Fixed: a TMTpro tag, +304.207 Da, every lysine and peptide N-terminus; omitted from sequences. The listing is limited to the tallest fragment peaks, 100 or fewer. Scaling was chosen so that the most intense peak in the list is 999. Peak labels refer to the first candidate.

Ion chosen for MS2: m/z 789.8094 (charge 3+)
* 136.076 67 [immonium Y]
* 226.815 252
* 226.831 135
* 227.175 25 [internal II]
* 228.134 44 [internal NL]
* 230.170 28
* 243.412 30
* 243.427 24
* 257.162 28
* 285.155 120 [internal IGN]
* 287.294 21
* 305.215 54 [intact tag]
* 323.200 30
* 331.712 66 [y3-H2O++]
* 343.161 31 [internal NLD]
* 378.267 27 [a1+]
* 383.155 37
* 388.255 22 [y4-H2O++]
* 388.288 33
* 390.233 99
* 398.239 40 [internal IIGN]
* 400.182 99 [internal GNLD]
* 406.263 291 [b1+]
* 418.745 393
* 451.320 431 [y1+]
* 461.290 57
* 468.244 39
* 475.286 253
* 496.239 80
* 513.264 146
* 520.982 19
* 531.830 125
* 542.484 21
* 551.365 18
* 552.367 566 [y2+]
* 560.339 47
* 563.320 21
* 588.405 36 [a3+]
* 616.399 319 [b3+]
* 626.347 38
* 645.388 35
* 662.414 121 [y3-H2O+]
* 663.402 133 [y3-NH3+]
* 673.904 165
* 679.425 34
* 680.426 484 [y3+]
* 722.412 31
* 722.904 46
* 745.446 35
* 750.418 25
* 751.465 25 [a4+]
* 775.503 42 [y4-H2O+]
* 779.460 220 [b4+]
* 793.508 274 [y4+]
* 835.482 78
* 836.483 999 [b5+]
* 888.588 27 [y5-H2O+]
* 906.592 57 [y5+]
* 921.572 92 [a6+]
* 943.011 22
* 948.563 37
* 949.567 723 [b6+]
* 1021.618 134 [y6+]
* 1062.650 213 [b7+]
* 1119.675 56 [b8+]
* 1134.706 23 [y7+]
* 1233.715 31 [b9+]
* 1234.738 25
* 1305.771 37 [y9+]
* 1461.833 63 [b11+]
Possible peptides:
* TPLYGIIGNLDLLQTK, probability 99%
Mods: only the fixed ones; Formula: C97[13C]14H185N21[15N]4O30; Precursor error: -0.3 ppm; Share of listed intensity explained: 71%; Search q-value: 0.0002; Observed mass: 2366.406 Da; Order not fixed by the main ion series: P2-L3

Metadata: Enzyme used for proteolysis: trypsin. Tandem mass spectra were obtained on Orbitrap Fusion Lumos.